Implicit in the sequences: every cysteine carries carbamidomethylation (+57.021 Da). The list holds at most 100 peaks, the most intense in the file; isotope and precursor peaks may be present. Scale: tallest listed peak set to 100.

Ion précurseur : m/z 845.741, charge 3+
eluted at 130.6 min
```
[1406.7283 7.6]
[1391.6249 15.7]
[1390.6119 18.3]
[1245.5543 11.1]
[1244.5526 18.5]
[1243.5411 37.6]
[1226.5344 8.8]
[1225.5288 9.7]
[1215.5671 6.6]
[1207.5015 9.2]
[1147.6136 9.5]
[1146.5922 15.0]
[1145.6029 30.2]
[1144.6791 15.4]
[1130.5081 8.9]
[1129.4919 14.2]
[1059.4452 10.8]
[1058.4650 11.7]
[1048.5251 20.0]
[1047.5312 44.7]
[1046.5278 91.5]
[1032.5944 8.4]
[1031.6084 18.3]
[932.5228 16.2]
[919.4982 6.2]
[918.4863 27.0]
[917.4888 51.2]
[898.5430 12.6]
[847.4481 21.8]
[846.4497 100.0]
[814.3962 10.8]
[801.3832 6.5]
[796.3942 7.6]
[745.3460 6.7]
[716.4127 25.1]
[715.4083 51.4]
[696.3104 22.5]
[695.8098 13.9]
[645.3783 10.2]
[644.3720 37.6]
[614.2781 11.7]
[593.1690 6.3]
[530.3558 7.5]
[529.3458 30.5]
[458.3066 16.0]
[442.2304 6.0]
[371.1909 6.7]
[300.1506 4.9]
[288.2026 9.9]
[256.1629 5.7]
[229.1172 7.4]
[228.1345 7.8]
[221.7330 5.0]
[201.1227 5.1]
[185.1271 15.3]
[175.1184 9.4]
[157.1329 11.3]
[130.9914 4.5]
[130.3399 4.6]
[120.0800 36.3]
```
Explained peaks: 175.1184 y1, 288.2026 y2, 458.3066 y4, 529.3458 y5, 644.3720 y6, 715.4083 y7, 917.4888 y9, 1046.5278 y10, 1145.6029 y11, 1406.7283 y13, 185.1271 b2, 256.1629 b3, 371.1909 b4, 442.2304 b5, 614.2781 b7, 814.3962 b9, 1058.4650 b11, 1129.4919 b12, 1243.5411 b13, 1390.6119 b14, 796.3942 b9-H2O, 1225.5288 b13-H2O, 157.1329 a2, 201.1227 int TV, 229.1172 int VE, 120.0800 immonium F, 645.3783 y6 M+1, 716.4127 y7 M+1, 918.4863 y9 M+1, 1047.5312 y10 M+1, 1226.5344 b13-H2O M+1, 1244.5526 b13 M+1, 1245.5543 b13 M+2, 1391.6249 b14 M+1
Leading candidate: ALADAGDTVEDANFVEAMADAGILR [0.99]
Modified residues: none
Elemental formula: C107H171N29O40S
Theoretical neutral mass: 2534.1959 Da
Backbone bonds with an ion: 18 of 24
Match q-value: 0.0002
Source protein: Leucine--tRNA ligase, cytoplasmic (LARS1, Q9P2J5)
Location: 742-766
Organism: Homo sapiens
Precursor neutral mass: 2534.201 Da
Residues the ladder does not order: A1-L2, G6-D7, T8-V9, E10-D11, A17-M18, G22-I23

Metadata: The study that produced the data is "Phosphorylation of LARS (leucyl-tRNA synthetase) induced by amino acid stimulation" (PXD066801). Source organism: Homo sapiens. Sample details: strain: HEK293T; material: cells; genotype: overexpression of FLAG-tagged LARS; extract: anti-FLAG affinity purification, in-gel digest of LARS band. Cleavage enzyme: trypsin. Mass spectrometer: Orbitrap Eclipse.